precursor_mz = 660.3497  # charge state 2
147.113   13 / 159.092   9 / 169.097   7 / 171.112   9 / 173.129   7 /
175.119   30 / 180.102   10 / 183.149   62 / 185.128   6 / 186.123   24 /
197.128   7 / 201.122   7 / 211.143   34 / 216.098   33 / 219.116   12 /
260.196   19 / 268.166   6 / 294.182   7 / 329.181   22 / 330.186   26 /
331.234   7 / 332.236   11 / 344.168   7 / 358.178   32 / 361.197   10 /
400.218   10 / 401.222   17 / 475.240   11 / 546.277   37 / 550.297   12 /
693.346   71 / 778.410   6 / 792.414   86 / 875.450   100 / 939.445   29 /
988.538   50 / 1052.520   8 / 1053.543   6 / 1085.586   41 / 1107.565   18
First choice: GLPLM[Oxidation]VFANWR, probability 0.99
Mods: oxidation on M5; Elemental formula: C62H94N16O14S; Theoretical neutral mass: 1318.6856 Da; Error: -0.6 ppm; Intensity explained: 57%; Backbone bonds with an ion: 9 of 10; Protein: Acetyl-CoA carboxylase 1 (ACACA, Q13085); Taxon: Homo sapiens; Precursor neutral mass: 1318.685 Da
Peak assignments: 159.092 is W immonium, 171.112 is b2, 175.119 is y1, 268.166 is b3, 344.168 is y2-NH3, 358.178 is int PLM[Oxidation], 361.197 is y2, 475.240 is y3, 546.277 is y4, 693.346 is y5, 792.414 is y6, 875.450 is y7-CH4SO, 939.445 is y7, 988.538 is y8-CH4SO, 1085.586 is y9-CH4SO

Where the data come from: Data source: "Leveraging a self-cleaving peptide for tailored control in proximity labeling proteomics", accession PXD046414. The sample under study is from Homo sapiens. Experimental condition: material: cells; extract: streptavidin pull-down of biotinylated proteins. Digestion protease: trypsin. What were the spectra measured on? Q Exactive HF. The software merged each recognised isotope cluster into one peak at charge 1.